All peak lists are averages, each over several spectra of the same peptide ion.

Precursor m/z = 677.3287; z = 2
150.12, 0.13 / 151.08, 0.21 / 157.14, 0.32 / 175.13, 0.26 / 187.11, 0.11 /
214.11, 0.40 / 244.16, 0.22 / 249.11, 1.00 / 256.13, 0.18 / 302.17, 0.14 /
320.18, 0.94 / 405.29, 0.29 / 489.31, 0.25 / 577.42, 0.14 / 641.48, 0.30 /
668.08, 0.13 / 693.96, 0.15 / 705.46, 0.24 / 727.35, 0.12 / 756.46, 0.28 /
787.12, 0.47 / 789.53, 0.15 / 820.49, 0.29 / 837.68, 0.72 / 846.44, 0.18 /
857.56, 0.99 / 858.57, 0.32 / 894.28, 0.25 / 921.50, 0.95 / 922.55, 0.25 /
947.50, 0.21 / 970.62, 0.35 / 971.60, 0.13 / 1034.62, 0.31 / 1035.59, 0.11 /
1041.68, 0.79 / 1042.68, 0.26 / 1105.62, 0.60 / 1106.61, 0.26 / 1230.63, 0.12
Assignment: TM[Oxidation]AITDQAM[Oxidation]ALR
Reliability: 99%
Matched intensity: 47% | Cleavages seen: 7 of 11 | Residues whose order the peaks leave open: T1-M2, A8-L11
Assignments: 157.14 [y1-H2O], 175.13 [y1], 249.11 [b2], 302.17 [b3-H2O], 320.18 [b3], 405.29 [a4], 489.31 [y4-NH3], 577.42 [y5], 705.46 [y6], 820.49 [y7], 921.50 [y8], 922.55 [y8 13C], 1034.62 [y9], 1035.59 [y9 13C], 1105.62 [y10], 1106.61 [y10 13C]

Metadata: This sample is of Zea mays origin. These are HCD spectra. MS2 resolution: low (0.5 m/z tolerance).